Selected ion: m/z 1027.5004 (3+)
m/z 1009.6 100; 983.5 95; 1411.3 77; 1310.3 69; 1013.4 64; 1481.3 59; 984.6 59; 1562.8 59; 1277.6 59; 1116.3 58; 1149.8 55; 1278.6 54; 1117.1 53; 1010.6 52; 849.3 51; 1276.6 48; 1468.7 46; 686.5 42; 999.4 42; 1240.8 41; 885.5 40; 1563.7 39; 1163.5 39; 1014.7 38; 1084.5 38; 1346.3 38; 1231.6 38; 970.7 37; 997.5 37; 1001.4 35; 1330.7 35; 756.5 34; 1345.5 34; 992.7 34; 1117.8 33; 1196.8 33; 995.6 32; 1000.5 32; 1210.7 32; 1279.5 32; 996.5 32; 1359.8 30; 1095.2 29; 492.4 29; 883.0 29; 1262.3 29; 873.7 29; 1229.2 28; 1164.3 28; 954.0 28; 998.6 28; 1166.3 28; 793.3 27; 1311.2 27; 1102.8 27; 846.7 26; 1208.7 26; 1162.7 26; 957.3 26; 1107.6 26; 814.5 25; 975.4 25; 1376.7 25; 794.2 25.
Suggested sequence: SFMGPVMVGSSQGGMSIEDVAQENPTAILK
Confidence: 0.90
Next best: none
Chemical formula: C131H214N34O45S3
Monoisotopic mass: 3079.4664 Da
Mass error: +4.2 ppm
Explained intensity: 25%
Bonds covered: 10 of 29
Observed mass: 3079.479 Da
Residues the ladder does not order: S1-V6, G9-S11, Q12-M15, S16-V20, N24-I28, L29-K30
Assigned peaks:
756.5: y7
885.5: y8
1013.4: y9
1084.5: y10
814.5: y15^2
1001.4: y19^2
1116.3: y22^2
1166.3: y23^2
1231.6: y24^2
849.3: b8
999.4: b20^2
1163.5: b23^2
1411.3: b28^2
1107.6: y22-18^2
975.4: b10-18
883.0: b18-18^2

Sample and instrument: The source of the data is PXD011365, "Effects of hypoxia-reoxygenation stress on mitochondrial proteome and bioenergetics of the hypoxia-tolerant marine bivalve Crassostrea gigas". Species: Magallana gigas. Experimental condition: material: gill mitochondria; extract: phosphoprotein-enriched mitochondrial proteins. For digestion, trypsin was used. The fragment scans are low resolution (about ±0.5 m/z).